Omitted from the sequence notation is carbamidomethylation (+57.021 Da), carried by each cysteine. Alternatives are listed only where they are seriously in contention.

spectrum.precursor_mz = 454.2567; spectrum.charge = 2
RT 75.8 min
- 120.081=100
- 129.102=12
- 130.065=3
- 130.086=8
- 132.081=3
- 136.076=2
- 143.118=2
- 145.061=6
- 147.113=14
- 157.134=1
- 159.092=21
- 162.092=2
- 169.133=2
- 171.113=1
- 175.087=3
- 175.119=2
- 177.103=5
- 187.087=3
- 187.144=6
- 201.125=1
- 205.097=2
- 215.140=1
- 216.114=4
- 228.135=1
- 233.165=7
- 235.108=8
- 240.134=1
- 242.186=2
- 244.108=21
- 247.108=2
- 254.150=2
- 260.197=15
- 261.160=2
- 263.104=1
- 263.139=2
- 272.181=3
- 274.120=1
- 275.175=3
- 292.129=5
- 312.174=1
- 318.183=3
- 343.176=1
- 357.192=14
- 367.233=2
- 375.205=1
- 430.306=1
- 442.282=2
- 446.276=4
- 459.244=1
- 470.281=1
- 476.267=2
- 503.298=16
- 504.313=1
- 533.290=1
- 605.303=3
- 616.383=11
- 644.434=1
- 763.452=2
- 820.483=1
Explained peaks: 147.113 y1, 260.197 y2, 446.276 y3, 503.298 y4, 616.383 y5, 763.452 y6, 145.061 b2, 292.129 b3, 129.102 y1-H2O, 130.086 y1-NH3, 242.186 y2-H2O, 274.120 b3-H2O, 143.118 int LG-CO, 171.113 int LG, 177.103 int GF-CO, 205.097 int GF, 216.114 int GW-CO, 233.165 int FL-CO, 244.108 int GW, 261.160 int FL, 318.183 int GFL, 357.192 int LGW, 375.205 int GFLG, 120.081 Imm-F, 159.092 Imm-W
Candidates, best first:
#1 SGFLGWIK: very high
Modified residues: none | Elemental formula: C45H66N10O10 | Share of listed intensity explained: 79% | Bonds covered: 6 of 7 | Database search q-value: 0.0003 | Protein: Transglutaminase-like domain protein (TDE_0581, Q73Q63) | Protein's organism: Treponema denticola | Precursor neutral mass: 906.499 Da | Order taken from the database: S1-G2

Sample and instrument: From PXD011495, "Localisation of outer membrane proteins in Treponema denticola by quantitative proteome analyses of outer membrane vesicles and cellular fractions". Taxon: Treponema denticola ATCC 35405. Experimental condition: strain: ATCC 35405. Enzyme used for proteolysis: trypsin. Instrument: Q Exactive (fragmentation by HCD).